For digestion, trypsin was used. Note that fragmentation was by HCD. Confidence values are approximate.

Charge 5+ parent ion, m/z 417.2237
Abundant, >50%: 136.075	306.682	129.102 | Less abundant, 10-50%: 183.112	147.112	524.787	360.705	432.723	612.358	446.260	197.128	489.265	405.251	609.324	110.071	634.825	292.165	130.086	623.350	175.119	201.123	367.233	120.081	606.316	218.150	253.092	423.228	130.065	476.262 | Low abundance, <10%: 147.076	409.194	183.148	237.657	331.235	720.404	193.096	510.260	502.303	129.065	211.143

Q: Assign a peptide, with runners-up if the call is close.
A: YKLPPNTGYALHDPSRPR
Certainty: firm, 99%
Also possible: none

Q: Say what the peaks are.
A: y1 at 175.119 | y5 at 612.358 | y5²⁺ at 306.682 | y7²⁺ at 432.723 | y8²⁺ at 489.265 | y9²⁺ at 524.787 | y10²⁺ at 606.316 | y11²⁺ at 634.825 | b2 at 292.165 | b3 at 405.251 | b4 at 502.303 | LP-CO internal at 183.148 | LP internal at 211.143 | HD internal at 253.092 | H immonium at 110.071 | Y immonium at 136.075